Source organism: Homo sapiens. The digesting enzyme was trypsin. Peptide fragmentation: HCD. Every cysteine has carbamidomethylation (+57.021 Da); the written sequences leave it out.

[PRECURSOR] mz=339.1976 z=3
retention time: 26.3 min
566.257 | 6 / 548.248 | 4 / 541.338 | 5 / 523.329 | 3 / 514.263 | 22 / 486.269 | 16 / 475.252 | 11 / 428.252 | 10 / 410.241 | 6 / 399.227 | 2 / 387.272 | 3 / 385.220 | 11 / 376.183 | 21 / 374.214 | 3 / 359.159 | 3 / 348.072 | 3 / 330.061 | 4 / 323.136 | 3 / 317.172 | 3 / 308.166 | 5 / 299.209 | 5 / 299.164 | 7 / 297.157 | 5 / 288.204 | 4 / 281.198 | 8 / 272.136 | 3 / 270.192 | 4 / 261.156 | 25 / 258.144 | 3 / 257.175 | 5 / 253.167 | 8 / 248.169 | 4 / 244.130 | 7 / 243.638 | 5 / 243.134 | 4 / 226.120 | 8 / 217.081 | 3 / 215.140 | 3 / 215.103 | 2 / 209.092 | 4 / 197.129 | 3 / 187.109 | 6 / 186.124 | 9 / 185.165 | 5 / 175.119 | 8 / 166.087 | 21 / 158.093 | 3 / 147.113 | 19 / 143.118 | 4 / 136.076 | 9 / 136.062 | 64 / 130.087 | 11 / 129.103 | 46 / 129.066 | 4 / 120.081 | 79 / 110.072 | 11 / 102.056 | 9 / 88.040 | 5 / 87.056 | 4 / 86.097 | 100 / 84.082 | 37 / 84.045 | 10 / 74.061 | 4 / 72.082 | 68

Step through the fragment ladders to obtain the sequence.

A neutral mass of 1014.571 Da follows from the precursor at m/z 339.1976 with charge 3+.

y series | from C-terminus | start H2O + H+ (19.018):
y1 147.113: +128.095 = K
y2 261.156: +114.043 = N
y3 376.183: +115.027 = D
y4 475.252: +99.069 = V
Mass difference, last y ion to MH+: 540.33 = an unassigned stretch

The b ladder begins at 1.007 (a proton) and is read from the N-terminus:
b2 186.124: +185.117 = a gap consistent with G + K
b3 299.209: +113.085 = L/I
b4 428.252: +129.043 = E
b5 541.338: +113.086 = L/I

Together the steps give (185.117 Da)LELVDNK, with each open stretch written as its mass. Mass does not tell L from I, so L stands for either.

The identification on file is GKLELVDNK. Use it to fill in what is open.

Gap 185.117 -> GK (185.116)
Whole peptide: calculated 1014.571 Da, measured 1014.571.

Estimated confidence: 99%
Peak annotations: 72.082 = imm. V | 74.061 = y1++ | 84.045 = imm. E-H2O | 84.082 = imm. K-NH3 | 86.097 = imm. L/I | 87.056 = imm. N | 88.040 = imm. D | 102.056 = imm. E | 129.103 = y1-H2O | 130.087 = y1-NH3 | 147.113 = y1 | 186.124 = b2 | 244.130 = y2-NH3 | 261.156 = y2 | 281.198 = b3-H2O | 299.209 = b3 | 359.159 = y3-NH3 | 376.183 = y3 | 410.241 = b4-H2O | 428.252 = b4 | 475.252 = y4 | 523.329 = b5-H2O | 541.338 = b5